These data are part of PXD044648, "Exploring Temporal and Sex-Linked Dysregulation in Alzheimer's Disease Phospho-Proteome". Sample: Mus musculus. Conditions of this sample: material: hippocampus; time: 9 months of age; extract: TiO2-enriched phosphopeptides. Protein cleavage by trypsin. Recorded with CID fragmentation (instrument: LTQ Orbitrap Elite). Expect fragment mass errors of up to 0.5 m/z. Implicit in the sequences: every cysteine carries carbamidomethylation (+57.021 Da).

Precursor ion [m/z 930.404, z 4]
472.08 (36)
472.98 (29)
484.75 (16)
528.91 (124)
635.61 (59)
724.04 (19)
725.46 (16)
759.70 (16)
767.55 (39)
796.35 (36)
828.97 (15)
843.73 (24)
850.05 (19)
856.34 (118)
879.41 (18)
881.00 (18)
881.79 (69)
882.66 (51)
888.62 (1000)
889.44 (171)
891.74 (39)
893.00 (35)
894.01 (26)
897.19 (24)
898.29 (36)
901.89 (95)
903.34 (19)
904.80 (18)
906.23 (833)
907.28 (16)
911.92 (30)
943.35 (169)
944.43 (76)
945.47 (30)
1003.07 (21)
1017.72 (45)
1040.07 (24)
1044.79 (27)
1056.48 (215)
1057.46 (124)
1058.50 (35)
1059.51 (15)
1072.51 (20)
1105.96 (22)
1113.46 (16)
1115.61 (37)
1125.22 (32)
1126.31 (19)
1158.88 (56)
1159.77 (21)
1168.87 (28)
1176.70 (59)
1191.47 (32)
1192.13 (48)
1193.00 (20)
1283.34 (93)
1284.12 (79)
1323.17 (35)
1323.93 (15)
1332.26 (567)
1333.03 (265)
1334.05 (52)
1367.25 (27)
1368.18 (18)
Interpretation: LHESEEAFIPDDSSQYRT(ph)PS(ph)PGEQQQVQEVK
Confidence: tentative
Competing matches: LHESEEAFIPDDSS(ph)QYRTPS(ph)PGEQQQVQEVK (speculative); LHESEEAFIPDDS(ph)SQYRTPS(ph)PGEQQQVQEVK (speculative)
Localization is not certain.
Source protein: Small membrane A-kinase anchor protein (Q9CPS8) | Location: 21-51 | Taxon: Mus musculus | Measured neutral mass: 3717.587 Da
Explained peaks (best match): {"b9²⁺": 528.91, "b7": 796.35, "y21³⁺": 856.34, "y22³⁺": 888.62, "prec-H3PO4⁴⁺": 906.23, "b8": 943.35, "b8 M+1": 944.43, "b17²⁺": 1003.07, "b18-H3PO4²⁺": 1044.79, "b9": 1056.48, "b9 M+1": 1057.46, "y9": 1115.61, "y18²⁺": 1125.22, "b20-H3PO4²⁺": 1176.70, "y22-H3PO4²⁺ or y21²⁺": 1283.34, "y22²⁺": 1332.26, "b23²⁺": 1367.25}